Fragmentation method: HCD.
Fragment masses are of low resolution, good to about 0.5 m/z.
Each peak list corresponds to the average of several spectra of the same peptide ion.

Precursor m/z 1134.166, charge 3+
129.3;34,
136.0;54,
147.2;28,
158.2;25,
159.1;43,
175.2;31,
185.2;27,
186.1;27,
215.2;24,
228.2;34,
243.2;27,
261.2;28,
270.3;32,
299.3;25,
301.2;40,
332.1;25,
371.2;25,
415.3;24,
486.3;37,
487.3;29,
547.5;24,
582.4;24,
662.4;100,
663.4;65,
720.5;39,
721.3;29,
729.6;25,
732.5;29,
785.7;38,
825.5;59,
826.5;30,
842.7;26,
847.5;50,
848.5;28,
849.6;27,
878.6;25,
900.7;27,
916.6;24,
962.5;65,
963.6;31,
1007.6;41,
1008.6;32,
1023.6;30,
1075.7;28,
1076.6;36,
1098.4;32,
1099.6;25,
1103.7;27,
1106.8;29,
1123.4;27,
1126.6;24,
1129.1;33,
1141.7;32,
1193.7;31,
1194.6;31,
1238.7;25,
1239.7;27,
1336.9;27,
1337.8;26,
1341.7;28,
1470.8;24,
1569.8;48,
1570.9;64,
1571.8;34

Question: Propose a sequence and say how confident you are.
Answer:
* RVDDVFDC[+57.0215]WFESGSMPYAYIHYPFENR - 0.99

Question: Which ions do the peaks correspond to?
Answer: y5 at 662.4, y7 at 962.5, y6 at 825.5, imm Y at 136.0, b7 at 847.5, y12 at 1569.8, imm W at 159.1, b8 at 1007.6, y12 2+ at 785.7, b4 at 486.3, a2 at 228.2, b8 M+1 at 1008.6, y7 M+1 at 963.6, y1 at 175.2, b9 at 1193.7, y6 M+1 at 826.5, b6 at 732.5, y8 at 1075.7, b7 M+1 at 848.5, b3 2+ at 186.1, y1-NH3 at 158.2, b3 at 371.2, y9 at 1238.7, b15 2+ at 916.6

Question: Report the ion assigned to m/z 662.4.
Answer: mz=662.4; ion=y5; description=the last 5 residues (PFENR), charge 1+

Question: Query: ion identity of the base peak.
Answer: m/z 662.4, ion y5, the last 5 residues (PFENR), charge 1+.

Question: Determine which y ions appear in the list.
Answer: y1, y5, y6, y7, y8, y9 and y12.